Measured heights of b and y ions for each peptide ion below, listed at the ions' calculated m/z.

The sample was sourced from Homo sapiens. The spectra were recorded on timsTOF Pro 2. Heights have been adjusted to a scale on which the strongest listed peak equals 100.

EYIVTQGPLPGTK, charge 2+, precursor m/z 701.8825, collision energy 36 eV
293.1132 39 b2+
402.2347 100 y4+
406.1973 53 b3+
505.2657 55 b4+
606.3134 13 b5+
612.3715 91 y6+
669.3930 55 y7+
898.4993 47 y9+
997.5677 41 y10+
1110.6517 75 y11+

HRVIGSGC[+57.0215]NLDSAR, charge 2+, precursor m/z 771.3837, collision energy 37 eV
294.1673 36 b2+
333.1881 100 y3+
835.3727 43 y7+
1036.4476 31 y10+
1209.5793 60 b11+
1248.6001 13 y12+

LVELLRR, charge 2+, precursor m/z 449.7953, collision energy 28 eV
213.1598 32 b2+
331.2201 43 y2+
342.2024 100 b3+
444.3041 54 y3+
455.2864 20 b4+
557.3882 32 y4+
568.3705 26 b5+
686.4308 76 y5+
724.4716 21 b6+
785.4992 18 y6+

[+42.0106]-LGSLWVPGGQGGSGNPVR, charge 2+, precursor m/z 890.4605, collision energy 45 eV
985.4810 100 y11+
1082.5337 53 y12+
1151.5844 83 b12+
1181.6022 26 y13+
1295.6379 55 b14+
1367.6815 51 y14+
1480.7655 62 y15+
1605.8020 57 b17+

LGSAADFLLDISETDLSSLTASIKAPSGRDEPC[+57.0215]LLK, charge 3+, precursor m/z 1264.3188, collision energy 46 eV
400.2191 37 b5+
515.2460 17 b6+
630.3643 13 y5+
662.3144 14 b7+
775.3985 13 b8+
888.4825 100 b9+
1003.5095 36 b10+
1116.5935 17 b11+
1122.1068 64 y21++
1260.6576 42 b25++
1294.6654 32 y24++
1394.7235 13 y26++
1548.7428 13 b15+
1565.3210 14 y29++
1581.2960 54 b31++
1583.8574 42 y14+
1638.8552 38 y30++

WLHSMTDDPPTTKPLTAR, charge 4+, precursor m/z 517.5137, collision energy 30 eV
343.2214 38 y6++
347.2037 13 y3+
437.2296 28 b3+
444.2691 40 y8++
460.2878 6 y4+
492.7955 29 y9++
524.2616 31 b4+
541.3218 28 y10++
557.3406 100 y5+
655.3021 11 b5+
685.4355 36 y6+
756.3497 39 b6+
786.4832 18 y7+
887.5309 12 y8+
984.5837 23 y9+
986.4036 6 b8+
1311.6903 22 y12+

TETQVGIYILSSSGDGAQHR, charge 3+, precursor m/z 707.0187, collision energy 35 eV
312.1779 37 y2+
332.1452 12 b3+
414.1914 63 y8++
440.2365 13 y3+
457.7074 54 y9++
460.2038 48 b4+
501.2234 66 y10++
557.7654 82 y11++
559.2722 30 b5+
568.2950 73 y5+
614.3074 83 y12++
683.3220 100 y6+
695.8391 50 y13++
729.3777 35 b7+
740.3434 48 y7+
780.8919 78 y15++
827.3754 72 y8+
830.4261 32 y16++
892.4411 57 b8+
894.4554 35 y17++
914.4075 65 y9+
944.9792 13 y18++
1001.4395 60 y10+
1005.5251 12 b9+
1114.5236 76 y11+
1227.6077 83 y12+
1560.7765 45 y15+